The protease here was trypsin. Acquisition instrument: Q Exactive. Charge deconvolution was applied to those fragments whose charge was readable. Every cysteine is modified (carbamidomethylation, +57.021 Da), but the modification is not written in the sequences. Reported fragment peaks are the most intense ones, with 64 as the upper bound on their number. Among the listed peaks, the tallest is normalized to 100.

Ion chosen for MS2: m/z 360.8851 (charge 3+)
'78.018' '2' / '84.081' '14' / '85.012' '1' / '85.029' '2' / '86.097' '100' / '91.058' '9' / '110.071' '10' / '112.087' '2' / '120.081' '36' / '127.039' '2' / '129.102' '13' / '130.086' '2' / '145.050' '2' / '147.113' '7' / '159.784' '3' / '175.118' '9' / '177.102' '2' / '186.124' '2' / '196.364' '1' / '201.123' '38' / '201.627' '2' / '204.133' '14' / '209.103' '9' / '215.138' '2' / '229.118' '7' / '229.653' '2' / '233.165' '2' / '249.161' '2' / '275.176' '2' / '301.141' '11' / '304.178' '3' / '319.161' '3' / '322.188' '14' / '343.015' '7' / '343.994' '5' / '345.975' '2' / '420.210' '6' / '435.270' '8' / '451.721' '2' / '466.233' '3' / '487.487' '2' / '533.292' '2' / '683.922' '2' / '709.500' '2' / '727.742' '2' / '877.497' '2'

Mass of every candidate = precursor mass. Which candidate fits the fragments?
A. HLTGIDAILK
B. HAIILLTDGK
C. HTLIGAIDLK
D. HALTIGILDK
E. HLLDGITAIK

Select B (HAIILLTDGK). Matched b and y ions stand at 1 for A, 9 for B, 1 for C, 3 for D and 1 for E.

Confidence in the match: very high, 99%
Fragment annotation:
mz,ion
86.097,immonium L/I
322.188,b3
204.133,y2
84.081,immonium K-NH3
129.102,y1-H2O
110.071,immonium H
209.103,b2
435.270,b4
147.113,y1
420.210,y4
304.178,b3-H2O
319.161,y3
130.086,y1-NH3
186.124,y2-H2O
533.292,y5
215.138,internal LT
877.497,b8